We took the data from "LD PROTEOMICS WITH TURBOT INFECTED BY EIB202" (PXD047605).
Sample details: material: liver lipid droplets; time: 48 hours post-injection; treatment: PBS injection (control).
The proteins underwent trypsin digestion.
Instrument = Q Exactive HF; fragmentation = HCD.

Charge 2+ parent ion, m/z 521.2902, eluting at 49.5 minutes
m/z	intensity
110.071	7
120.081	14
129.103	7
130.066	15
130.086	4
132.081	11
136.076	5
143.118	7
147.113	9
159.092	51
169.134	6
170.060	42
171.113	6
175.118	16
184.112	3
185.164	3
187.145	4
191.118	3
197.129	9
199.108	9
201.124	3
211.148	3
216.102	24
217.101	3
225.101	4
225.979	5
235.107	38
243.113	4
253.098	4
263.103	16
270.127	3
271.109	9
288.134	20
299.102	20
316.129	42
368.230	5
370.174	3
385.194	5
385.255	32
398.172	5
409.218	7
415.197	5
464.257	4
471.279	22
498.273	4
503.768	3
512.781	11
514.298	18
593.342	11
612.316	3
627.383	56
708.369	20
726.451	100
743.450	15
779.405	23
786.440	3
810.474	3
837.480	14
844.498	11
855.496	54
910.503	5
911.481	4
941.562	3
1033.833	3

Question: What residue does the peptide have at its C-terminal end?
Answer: Arginine, symbol R.

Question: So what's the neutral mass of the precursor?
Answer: 1040.566 Da. Working: subtract the proton mass 1.00728 from the m/z, then multiply by 2.

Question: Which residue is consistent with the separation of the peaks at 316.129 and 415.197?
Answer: The residue matching the gap of 99.068 is valine (V), residue mass 99.068.

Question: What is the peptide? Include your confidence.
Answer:
1. WEVLEPLR - confident

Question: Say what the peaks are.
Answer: y1 +R 175.118 | y3 +PL 385.255 | y4 +E 514.298 | y5 +L 627.383 | y6 +V 726.451 | y7 +E 855.496 | b2 +WE 316.129 | b3 +V 415.197 | y3-NH3 368.230 | y7-H2O 837.480 | a2 288.134 | parent-NH3 2+ 512.781 | imm(W) 159.092
Probable co-eluting peptide: DFADAISFR (2+), giving b2 263.103 | y3 409.218 | y5 593.342 | y6 708.369 | y7 779.405